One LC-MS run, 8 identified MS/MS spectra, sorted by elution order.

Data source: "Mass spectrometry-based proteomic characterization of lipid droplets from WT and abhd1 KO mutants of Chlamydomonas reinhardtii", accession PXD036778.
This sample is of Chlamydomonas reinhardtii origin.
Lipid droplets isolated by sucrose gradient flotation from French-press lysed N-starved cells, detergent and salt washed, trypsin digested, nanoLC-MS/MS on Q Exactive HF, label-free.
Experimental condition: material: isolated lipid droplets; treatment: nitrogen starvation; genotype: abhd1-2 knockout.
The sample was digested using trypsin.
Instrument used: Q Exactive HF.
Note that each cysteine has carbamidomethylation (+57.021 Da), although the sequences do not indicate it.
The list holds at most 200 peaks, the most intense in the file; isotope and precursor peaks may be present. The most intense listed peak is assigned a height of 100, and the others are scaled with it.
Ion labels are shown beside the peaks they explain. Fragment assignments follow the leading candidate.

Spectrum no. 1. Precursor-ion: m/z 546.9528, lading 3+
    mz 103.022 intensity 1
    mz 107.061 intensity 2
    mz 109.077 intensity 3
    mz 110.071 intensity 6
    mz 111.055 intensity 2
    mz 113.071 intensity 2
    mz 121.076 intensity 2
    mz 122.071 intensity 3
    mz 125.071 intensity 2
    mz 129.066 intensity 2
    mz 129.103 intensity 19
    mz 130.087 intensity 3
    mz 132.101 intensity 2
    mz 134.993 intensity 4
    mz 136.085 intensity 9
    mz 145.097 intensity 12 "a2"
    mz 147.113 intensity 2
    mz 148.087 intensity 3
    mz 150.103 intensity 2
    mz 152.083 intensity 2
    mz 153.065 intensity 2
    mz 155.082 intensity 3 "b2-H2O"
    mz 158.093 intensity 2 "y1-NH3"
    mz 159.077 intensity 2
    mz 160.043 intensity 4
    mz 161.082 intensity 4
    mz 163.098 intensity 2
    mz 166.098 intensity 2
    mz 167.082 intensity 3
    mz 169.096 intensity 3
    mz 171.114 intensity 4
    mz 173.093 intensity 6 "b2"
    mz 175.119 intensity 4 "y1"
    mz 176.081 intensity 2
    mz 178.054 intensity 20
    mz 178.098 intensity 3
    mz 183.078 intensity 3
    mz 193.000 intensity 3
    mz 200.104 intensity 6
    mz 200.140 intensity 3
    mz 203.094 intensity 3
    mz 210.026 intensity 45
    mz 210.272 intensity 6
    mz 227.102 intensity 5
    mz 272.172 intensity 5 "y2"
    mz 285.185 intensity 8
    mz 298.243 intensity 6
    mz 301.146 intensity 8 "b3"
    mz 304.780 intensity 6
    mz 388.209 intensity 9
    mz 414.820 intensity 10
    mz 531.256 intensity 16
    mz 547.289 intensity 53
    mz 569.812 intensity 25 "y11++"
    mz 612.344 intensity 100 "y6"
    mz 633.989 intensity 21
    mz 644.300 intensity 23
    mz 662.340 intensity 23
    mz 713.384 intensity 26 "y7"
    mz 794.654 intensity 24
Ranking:
1) TAQAEPEAKTPAATPR (strong)

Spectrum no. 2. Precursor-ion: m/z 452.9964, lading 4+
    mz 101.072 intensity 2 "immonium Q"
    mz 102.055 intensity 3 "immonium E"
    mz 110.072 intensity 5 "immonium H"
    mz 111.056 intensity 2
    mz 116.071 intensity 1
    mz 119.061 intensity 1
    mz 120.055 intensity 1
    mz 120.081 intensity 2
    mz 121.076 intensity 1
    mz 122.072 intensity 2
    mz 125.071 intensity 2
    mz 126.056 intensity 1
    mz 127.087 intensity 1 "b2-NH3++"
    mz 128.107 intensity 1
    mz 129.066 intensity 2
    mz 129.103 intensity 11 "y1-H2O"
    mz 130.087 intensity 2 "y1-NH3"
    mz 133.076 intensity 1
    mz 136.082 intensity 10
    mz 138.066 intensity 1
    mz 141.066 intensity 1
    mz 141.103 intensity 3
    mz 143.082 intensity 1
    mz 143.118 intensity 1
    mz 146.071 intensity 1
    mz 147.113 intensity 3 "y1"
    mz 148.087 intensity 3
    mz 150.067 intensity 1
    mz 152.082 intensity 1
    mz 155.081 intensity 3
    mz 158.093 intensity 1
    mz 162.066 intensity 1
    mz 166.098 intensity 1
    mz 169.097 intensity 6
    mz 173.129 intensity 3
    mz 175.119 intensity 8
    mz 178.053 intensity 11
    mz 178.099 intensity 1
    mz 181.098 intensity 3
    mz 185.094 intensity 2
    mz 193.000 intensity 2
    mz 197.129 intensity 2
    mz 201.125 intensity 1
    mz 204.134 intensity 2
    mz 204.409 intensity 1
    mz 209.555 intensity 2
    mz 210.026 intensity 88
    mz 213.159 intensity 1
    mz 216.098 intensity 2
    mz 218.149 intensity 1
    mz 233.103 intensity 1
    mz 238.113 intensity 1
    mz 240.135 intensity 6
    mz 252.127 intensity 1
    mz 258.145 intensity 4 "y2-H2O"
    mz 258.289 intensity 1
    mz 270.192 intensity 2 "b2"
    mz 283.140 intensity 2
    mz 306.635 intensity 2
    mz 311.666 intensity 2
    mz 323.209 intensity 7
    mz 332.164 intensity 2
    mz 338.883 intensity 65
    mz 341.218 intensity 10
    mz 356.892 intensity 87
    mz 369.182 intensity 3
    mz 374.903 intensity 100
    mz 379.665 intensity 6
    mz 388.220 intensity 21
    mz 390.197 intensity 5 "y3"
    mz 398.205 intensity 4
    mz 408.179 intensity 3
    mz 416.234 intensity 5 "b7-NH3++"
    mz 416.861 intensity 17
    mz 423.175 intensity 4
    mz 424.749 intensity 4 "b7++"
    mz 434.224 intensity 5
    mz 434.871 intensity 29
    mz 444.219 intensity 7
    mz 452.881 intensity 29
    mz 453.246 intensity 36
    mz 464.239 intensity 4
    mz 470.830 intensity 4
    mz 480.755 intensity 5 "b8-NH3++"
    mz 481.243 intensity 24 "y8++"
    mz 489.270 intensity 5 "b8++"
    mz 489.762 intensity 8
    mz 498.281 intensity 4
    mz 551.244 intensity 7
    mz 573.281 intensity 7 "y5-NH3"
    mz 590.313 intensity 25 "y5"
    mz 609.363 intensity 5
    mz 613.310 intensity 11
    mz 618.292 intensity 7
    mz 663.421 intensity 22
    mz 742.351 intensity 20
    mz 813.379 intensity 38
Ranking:
1) RLHNAKQEIESINEK (strong)

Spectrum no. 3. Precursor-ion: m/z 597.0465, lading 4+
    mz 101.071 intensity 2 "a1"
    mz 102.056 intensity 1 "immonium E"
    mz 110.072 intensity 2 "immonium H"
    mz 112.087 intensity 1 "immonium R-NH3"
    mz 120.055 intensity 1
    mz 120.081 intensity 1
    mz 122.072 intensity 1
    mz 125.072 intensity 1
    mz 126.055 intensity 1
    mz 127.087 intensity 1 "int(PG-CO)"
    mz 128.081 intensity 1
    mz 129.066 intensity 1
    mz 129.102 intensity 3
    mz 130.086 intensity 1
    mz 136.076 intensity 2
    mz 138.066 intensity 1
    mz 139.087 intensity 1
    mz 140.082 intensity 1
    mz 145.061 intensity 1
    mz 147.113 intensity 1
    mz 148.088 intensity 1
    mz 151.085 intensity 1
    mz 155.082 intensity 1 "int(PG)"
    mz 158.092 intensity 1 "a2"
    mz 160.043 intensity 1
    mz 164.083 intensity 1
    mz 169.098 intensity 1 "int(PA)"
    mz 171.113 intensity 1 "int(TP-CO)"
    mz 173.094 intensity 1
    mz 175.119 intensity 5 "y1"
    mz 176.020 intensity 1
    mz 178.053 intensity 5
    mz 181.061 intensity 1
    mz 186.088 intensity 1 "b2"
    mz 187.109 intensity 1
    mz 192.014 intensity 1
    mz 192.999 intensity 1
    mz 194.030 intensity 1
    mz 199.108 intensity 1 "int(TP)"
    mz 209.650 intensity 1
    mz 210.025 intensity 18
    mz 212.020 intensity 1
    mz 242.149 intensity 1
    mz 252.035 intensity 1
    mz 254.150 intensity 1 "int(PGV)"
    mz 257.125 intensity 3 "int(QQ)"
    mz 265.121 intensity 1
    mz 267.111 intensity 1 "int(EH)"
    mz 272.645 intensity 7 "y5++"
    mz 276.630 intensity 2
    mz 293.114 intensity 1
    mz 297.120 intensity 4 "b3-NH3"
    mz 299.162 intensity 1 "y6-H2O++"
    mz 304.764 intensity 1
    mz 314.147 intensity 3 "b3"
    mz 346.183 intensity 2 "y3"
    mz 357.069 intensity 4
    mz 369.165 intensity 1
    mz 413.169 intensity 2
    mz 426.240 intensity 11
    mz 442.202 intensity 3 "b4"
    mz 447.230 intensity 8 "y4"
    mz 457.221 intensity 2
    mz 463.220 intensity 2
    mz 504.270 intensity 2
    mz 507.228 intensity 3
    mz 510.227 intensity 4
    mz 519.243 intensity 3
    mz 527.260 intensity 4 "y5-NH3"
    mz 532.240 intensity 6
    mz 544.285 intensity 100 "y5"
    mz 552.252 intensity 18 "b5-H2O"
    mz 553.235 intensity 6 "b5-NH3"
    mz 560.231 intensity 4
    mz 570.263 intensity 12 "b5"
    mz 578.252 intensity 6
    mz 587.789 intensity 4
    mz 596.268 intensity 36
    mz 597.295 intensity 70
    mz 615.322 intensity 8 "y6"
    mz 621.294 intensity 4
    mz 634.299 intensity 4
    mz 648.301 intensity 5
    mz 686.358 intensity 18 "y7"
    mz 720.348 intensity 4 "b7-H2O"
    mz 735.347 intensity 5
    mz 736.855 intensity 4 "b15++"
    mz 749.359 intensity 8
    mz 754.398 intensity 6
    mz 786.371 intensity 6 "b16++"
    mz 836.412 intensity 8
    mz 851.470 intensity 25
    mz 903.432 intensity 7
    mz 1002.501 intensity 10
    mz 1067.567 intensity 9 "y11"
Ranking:
1) QGQQQPAAAAEHTPGVQAAPTGNR (very strong)

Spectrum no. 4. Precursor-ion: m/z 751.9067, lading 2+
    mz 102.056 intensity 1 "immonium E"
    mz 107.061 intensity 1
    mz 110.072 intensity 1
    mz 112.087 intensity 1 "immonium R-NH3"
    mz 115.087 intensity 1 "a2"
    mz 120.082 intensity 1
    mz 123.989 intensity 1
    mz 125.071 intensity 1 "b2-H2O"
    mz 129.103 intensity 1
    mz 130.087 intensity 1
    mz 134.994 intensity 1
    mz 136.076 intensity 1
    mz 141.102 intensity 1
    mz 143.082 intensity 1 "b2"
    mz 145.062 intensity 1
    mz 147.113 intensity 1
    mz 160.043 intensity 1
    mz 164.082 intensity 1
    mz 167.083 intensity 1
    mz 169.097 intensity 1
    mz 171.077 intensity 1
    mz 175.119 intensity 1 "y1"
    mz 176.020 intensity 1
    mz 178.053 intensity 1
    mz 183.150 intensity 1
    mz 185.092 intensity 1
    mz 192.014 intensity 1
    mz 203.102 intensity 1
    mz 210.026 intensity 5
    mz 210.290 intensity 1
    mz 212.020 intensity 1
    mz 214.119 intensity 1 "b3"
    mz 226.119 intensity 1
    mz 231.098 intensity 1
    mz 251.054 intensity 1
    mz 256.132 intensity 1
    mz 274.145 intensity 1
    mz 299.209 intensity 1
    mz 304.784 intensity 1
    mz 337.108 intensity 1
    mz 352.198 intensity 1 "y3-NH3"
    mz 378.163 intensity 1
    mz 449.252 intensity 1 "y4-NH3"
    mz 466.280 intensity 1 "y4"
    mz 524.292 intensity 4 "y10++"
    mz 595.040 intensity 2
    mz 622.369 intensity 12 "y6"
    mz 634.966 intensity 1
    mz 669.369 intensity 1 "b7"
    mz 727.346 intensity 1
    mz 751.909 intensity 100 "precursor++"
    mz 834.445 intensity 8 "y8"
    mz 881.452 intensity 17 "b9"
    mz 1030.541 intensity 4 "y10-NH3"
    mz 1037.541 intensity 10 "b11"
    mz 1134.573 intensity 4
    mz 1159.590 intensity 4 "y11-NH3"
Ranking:
1) AAALEGRPDVGPPPR (very strong)

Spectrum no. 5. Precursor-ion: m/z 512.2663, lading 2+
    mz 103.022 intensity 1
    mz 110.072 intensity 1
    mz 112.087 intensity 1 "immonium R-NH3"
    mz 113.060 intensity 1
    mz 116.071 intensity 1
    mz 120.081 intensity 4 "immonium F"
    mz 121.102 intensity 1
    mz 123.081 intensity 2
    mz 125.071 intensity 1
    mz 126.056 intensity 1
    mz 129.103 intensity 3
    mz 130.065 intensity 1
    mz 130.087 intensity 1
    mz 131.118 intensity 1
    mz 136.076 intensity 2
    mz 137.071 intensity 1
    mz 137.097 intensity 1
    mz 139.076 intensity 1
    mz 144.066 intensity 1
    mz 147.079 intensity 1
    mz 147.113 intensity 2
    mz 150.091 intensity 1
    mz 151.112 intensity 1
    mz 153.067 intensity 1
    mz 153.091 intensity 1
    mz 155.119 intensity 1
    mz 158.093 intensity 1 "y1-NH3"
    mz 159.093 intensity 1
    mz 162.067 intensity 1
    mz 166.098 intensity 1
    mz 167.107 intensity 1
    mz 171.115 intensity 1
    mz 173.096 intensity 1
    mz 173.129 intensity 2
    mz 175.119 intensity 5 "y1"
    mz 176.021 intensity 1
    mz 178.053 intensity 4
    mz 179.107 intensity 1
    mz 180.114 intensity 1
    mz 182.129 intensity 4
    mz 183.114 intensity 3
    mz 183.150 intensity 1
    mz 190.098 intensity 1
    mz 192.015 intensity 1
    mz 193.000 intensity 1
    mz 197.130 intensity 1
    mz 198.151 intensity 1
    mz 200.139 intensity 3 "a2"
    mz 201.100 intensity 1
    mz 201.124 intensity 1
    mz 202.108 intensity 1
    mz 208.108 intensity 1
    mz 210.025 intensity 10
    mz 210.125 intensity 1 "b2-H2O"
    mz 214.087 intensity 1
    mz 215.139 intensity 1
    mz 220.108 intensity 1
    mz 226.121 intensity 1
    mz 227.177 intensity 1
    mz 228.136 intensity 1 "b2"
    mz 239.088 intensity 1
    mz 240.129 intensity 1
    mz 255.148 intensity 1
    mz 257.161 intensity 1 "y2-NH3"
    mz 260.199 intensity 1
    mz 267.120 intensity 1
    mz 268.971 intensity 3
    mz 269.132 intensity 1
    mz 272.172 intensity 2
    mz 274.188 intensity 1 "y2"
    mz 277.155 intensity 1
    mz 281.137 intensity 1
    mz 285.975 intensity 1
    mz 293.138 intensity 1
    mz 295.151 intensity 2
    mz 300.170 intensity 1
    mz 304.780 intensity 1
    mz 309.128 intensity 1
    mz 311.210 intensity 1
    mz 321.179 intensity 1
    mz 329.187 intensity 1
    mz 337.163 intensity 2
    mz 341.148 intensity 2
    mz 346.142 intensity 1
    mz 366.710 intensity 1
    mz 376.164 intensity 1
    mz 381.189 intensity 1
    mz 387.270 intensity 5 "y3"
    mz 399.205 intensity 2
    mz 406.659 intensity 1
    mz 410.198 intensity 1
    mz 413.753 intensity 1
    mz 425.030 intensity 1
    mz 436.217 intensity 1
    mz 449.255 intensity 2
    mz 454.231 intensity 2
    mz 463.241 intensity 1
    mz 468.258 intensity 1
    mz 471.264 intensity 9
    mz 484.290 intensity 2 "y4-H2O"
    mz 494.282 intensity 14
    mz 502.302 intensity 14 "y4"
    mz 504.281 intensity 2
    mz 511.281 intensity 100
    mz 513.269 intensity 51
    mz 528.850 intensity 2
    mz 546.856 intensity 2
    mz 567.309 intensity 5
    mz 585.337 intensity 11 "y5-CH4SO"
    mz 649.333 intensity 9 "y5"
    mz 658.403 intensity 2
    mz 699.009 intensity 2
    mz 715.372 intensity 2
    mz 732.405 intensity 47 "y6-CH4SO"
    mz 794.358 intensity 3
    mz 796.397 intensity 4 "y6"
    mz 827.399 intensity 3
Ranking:
1) QVFM[Oxidation]DLVR (very strong)

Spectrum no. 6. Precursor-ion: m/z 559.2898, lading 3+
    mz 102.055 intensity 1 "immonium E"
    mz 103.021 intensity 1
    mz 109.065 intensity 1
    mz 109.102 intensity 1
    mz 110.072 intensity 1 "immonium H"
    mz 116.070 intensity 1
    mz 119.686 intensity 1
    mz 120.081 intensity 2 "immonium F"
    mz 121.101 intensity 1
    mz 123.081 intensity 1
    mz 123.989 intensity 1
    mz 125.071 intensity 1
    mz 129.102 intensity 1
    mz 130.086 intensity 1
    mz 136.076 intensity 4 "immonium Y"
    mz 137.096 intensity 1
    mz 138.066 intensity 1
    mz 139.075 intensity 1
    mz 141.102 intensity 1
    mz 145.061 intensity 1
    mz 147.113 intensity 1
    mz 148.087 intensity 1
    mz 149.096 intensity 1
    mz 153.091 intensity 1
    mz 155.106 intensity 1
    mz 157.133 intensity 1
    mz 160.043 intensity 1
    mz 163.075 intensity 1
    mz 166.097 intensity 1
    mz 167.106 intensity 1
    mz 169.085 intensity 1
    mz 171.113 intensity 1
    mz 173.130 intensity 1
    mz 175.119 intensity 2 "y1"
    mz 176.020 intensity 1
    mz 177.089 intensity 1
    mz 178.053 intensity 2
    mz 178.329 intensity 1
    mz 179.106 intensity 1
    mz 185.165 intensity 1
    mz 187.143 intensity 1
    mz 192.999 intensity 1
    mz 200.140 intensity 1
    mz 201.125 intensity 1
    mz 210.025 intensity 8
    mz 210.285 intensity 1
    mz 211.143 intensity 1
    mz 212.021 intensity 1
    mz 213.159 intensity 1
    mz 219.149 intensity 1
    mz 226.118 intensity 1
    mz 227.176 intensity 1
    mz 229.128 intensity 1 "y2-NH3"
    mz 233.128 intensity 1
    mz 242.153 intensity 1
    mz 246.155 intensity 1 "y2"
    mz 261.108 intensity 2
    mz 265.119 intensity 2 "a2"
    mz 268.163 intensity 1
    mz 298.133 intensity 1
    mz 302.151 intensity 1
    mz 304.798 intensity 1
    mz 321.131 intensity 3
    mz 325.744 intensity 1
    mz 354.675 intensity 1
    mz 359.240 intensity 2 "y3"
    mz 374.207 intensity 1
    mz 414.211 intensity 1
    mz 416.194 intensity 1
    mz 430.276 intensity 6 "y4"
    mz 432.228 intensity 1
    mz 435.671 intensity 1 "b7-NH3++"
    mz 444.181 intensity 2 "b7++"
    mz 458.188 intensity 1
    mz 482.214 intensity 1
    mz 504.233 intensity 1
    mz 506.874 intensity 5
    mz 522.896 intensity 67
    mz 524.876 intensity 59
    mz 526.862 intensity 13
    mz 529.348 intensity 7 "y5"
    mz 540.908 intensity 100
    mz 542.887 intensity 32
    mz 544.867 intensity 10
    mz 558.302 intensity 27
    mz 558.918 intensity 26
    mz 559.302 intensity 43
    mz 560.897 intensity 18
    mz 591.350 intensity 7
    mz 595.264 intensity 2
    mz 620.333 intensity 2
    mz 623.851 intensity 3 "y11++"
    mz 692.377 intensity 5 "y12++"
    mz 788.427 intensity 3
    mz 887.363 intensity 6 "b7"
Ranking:
1) YEHERGDLFVALAR (strong)

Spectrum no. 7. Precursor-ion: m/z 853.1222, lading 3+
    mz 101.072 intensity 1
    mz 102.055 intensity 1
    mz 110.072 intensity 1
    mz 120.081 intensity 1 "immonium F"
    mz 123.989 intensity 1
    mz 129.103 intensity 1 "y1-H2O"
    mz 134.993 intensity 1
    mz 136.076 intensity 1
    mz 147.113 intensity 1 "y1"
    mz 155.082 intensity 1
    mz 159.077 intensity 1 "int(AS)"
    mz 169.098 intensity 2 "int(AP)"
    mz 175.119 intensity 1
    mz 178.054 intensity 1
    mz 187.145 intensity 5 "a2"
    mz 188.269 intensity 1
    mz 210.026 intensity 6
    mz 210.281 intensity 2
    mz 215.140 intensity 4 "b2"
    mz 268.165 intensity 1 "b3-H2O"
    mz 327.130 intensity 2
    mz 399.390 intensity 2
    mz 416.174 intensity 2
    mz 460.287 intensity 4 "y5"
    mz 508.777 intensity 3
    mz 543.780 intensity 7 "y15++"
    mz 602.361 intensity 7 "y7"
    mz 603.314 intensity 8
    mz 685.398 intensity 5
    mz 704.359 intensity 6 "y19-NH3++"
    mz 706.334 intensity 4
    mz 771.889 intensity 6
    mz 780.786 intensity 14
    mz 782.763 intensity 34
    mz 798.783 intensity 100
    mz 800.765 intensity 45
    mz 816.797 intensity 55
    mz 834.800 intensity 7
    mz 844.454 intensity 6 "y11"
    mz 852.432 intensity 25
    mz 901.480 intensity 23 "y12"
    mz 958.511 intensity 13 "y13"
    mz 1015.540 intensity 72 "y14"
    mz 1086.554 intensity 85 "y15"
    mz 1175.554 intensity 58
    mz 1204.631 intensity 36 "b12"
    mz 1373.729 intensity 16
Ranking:
1) TLASFASLRADAPAVAGGGGGGAAAGAGKK (strong)

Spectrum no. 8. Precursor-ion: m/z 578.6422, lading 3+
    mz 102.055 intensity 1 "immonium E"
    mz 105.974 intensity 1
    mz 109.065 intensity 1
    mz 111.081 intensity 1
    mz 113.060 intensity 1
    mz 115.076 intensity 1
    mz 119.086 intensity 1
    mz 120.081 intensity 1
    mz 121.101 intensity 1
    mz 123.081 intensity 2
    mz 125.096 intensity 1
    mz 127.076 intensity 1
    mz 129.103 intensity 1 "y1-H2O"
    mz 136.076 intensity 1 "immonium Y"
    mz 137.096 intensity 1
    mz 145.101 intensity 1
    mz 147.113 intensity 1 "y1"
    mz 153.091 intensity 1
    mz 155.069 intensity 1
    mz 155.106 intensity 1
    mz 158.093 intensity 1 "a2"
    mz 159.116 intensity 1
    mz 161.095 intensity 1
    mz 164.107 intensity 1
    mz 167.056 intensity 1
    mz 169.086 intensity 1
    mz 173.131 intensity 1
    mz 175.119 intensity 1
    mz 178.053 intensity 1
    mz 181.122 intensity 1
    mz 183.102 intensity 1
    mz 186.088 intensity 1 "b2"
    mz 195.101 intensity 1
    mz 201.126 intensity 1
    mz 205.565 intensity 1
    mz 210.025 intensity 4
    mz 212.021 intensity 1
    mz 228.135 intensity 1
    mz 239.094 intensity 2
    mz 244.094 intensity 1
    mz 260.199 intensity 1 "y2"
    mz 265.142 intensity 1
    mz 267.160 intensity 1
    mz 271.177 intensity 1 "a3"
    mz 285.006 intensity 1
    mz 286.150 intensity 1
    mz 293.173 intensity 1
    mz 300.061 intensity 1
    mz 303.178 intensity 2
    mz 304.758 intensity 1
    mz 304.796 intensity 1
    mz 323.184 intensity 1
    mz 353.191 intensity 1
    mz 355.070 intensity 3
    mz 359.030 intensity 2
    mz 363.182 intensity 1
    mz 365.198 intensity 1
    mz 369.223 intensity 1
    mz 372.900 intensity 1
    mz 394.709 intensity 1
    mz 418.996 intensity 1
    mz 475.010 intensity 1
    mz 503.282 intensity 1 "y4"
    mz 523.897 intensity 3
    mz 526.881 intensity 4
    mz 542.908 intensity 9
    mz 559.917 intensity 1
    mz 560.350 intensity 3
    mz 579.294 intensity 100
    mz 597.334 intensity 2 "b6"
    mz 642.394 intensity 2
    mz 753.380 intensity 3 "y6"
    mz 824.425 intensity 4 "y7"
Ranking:
1) NAIINAAELASYDQIK (strong)